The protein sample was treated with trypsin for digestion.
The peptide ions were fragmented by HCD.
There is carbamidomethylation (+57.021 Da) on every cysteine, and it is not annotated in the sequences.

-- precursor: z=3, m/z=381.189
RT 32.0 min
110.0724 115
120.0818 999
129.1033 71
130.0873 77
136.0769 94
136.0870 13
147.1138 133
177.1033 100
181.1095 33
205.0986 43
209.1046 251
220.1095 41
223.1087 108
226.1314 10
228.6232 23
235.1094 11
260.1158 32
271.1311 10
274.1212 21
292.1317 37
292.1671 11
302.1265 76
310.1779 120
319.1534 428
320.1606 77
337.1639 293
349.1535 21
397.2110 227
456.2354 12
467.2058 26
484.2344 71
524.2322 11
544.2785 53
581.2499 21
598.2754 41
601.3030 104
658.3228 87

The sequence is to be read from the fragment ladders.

A neutral mass of 1140.545 Da follows from the precursor at m/z 381.189 with charge 3+.

y ladder, starting at 19.018 for water plus a proton, read from the C-terminus:
y1 147.1138: +128.0960 = K
y2 310.1779: +163.0641 = Y
y3 397.2110: +87.0331 = S
y4 544.2785: +147.0675 = F
y5 601.3030: +57.0245 = G
y6 658.3228: +57.0198 = G
Intact peptide (MH+) less the final y ion: 483.23 = a stretch of undetermined residues

Beginning at a proton (1.007), read the b ions from the N-terminus:
b2 209.1046: +208.0973 = a gap, perhaps A + H
b3 337.1639: +128.0593 = Q
b4 484.2344: +147.0705 = F
b? 598.2754: +114.0410 = perhaps N, or G + G

That gives <208.0973>QFGGFSYK; these steps do not settle the rest.

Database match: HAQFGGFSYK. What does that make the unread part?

208.0973: HA, 208.096 by calculation
The peptide's calculated mass is 1140.535 Da.

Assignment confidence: confident, 99%
Fragment assignments: 147.1138 y(1), 310.1779 y(2), 397.2110 y(3), 544.2785 y(4), 601.3030 y(5), 658.3228 y(6), 209.1046 b(2), 337.1639 b(3), 484.2344 b(4), 271.1311 b(5)^2, 598.2754 b(6), 129.1033 y(1)-H2O, 130.0873 y(1)-NH3, 292.1671 y(2)-H2O, 319.1534 b(3)-H2O, 467.2058 b(4)-NH3, 524.2322 b(5)-NH3, 581.2499 b(6)-NH3, 181.1095 a(2), 456.2354 a(4), 177.1033 internal FG-CO, 205.0986 internal FG, 235.1094 internal FS, 274.1212 internal GFS-H2O, 292.1317 internal GFS, 349.1535 internal GGFS, 110.0724 Imm-H, 120.0818 Imm-F, 136.0769 Imm-Y